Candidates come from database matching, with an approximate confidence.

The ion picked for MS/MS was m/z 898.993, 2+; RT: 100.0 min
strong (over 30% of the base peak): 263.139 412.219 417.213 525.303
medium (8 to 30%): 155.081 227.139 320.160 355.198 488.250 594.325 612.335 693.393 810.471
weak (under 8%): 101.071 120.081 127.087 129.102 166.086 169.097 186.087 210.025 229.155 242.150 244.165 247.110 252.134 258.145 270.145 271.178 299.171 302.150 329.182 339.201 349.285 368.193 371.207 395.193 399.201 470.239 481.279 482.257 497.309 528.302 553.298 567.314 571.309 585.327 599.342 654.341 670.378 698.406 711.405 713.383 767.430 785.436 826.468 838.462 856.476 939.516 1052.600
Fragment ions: 101.071 (Q immonium), 120.081 (F immonium), 127.087 (internal PG-28), 155.081 (internal PG), 166.086 (y1), 169.097 (internal AP), 186.087 (internal QG), 227.139 (b2), 242.150 (internal LQ), 252.134 (internal PGP), 258.145 (internal GIS), 263.139 (y2), 299.171 (internal LQG), 302.150 (y3-18), 320.160 (y3), 329.182 (internal SGLA), 339.201 (internal GLAP), 355.198 (b3), 395.193 (b4-17), 399.201 (y4-18), 412.219 (b4), 417.213 (y4), 488.250 (y5), 497.309 (a5), 525.303 (b5), 594.325 (b6-18), 612.335 (b6), 693.393 (b7-18), 711.405 (b7), 810.471 (b8), 939.516 (b9), 1052.600 (b10)
Shortlist:
1) (+42.01)-ALQGISVVELSGLAPGPF, 99%
Chemical formula: C83H133N19O25
Monoisotopic mass: 1795.9720 Da
Cleavages seen: 14 of 17
Organism: Homo sapiens
Neutral mass: 1795.971 Da

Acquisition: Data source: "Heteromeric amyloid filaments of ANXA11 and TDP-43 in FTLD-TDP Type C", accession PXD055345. Sample from Homo sapiens. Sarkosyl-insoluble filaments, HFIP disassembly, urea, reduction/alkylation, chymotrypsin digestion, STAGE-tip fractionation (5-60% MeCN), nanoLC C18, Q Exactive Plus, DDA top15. Sample conditions: material: prefrontal cortex, sarkosyl-insoluble filament extract; clinical group: FTLD-TDP type C; extract: sarkosyl-insoluble, chymotrypsin digest; fraction: 3. Digested with chymotrypsin. Mass spectrometer Q Exactive Plus, fragmentation HCD.